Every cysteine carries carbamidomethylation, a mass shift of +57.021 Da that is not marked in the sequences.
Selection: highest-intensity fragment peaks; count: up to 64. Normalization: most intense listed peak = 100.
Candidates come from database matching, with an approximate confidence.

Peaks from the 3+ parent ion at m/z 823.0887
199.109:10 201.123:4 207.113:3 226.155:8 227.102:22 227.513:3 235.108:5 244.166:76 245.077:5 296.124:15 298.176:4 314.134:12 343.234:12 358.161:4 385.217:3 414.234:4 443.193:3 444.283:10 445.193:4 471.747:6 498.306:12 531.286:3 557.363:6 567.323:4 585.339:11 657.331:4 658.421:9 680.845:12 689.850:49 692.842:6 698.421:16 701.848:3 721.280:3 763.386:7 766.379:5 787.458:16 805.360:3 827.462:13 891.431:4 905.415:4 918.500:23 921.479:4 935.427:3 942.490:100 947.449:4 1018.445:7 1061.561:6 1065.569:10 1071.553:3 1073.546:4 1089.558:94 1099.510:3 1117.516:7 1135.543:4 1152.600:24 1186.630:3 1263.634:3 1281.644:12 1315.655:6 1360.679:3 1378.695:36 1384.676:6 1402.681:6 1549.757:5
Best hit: REVLSLEDFPESFMETITVPK
ID confidence: near certain
Modifications: none; Calculated monoisotopic mass: 2466.2352 Da; Precursor error: +3.7 ppm; Intensity explained: 92%; Bonds covered: 17 of 20; Precursor neutral mass: 2466.244 Da; Order not shown by the fragments: R1-V3, P20-K21
Assigned peaks: b(8) (942.49), b(9) (1089.56), y(2) (244.17), y(12)^2 (689.85), y(12) (1378.70), y(10) (1152.60), y(8) (918.50), internal-PE (227.10), b(6) (698.42), y(7) (787.46), internal-PES-18 (296.12), b(7) (827.46), y(11) (1281.64), y(3) (343.23), internal-PES (314.13), y(12)-18^2 (680.85), b(4) (498.31), b(5) (585.34), y(9) (1065.57), y(4) (444.28), internal-PE-28 (199.11), y(6) (658.42), y(2)-18 (226.16), y(13)^2 (763.39), b(11) (1315.66), b(8)^2 (471.75), y(5) (557.36), b(12)-18 (1384.68), b(12)-18^2 (692.84), b(12) (1402.68), a(9) (1061.56), b(13) (1549.76), b(13)-18^2 (766.38), internal-ED (245.08), internal-SF (235.11), internal-LS (201.12), internal-LED (358.16), internal-SLED (445.19), internal-TVP (298.18), b(15)^2 (905.42), b(7)^2 (414.23), b(5)-18 (567.32), b(3) (385.22), b(9)-18 (1071.55), b(12)^2 (701.85), y(12)-18 (1360.68), internal-SF-28 (207.11), y(11)-18 (1263.63)

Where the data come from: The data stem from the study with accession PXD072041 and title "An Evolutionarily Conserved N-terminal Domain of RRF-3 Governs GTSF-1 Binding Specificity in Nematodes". The study's record names Caenorhabditis briggsae and Pristionchus pacificus. The digestion used trypsin. Mass spectrometer Q Exactive Plus, fragmentation HCD.